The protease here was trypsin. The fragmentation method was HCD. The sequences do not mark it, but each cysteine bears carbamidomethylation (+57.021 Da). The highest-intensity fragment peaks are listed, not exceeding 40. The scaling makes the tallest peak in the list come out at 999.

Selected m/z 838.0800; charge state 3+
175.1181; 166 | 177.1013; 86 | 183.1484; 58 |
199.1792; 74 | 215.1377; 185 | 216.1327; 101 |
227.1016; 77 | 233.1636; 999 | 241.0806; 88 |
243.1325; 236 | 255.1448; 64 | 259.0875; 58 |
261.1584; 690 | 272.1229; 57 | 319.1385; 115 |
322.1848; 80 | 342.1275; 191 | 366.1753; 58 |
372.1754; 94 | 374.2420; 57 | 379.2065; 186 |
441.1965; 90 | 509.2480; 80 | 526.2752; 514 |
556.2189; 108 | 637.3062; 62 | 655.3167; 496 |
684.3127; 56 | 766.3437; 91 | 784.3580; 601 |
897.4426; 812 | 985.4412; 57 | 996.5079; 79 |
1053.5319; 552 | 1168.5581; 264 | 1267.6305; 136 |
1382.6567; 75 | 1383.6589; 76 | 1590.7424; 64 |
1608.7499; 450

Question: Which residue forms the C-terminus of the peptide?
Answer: Arginine, written R.

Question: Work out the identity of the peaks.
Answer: y1 = 175.1181 | y2 = 322.1848 | y3 = 379.2065 | y4 = 526.2752 | y5 = 655.3167 | y6 = 784.3580 | y7 = 897.4426 | y8 = 996.5079 | y9 = 1053.5319 | y10 = 1168.5581 | y11 = 1267.6305 | y12 = 1382.6567 | y14 = 1608.7499 | b2 = 261.1584 | b3 = 374.2420 | y4-NH3 = 509.2480 | y5-H2O = 637.3062 | y6-H2O = 766.3437 | y14-H2O = 1590.7424 | a2 = 233.1636 | internal IE-CO = 215.1377 | internal SK = 216.1327 | internal PE = 227.1016 | internal IE = 243.1325 | internal VDG = 272.1229 | internal PED = 342.1275 | internal IEE = 372.1754 | internal PEDV = 441.1965 | internal PEDVD = 556.2189 | y12 iso1 = 1383.6589

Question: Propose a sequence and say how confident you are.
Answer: FLIEEGSKPEDVDGVLEEFGFR
Confidence in the match: confident, 99%